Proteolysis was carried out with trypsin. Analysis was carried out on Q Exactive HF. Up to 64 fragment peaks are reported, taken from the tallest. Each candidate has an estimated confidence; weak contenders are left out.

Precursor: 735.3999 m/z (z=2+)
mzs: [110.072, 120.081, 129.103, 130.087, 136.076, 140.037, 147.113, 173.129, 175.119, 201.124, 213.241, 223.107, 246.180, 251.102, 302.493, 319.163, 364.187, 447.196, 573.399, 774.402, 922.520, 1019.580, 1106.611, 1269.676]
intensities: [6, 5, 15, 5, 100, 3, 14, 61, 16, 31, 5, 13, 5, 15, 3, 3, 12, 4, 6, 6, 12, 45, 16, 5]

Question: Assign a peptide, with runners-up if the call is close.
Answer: SLYSPGYETLLVK (0.99)

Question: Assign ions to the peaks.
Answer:
y1-H2O+: 129.103
y1-NH3+: 130.087
imm(Y): 136.076
y1+: 147.113
a2+: 173.129
b2+: 201.124
internal YS-CO: 223.107
y2+: 246.180
internal YS: 251.102
b3+: 364.187
y5+: 573.399
y8+: 922.520
y9+: 1019.580
y10+: 1106.611
y11+: 1269.676

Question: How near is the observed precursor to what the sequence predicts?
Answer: The theoretical m/z is 735.3979, which gives an error of +2.7 ppm.

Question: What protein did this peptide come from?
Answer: Mandelate racemase/muconate lactonizing enzyme family protein (NMQ05_06040, A0ACD4B9G3, Microbacterium maritypicum), residues 41 to 53; the same sequence is also encoded elsewhere (other genes: 2).

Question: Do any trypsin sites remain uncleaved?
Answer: None present.

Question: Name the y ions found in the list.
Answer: y1, y2, y5, y8, y9, y10 and y11.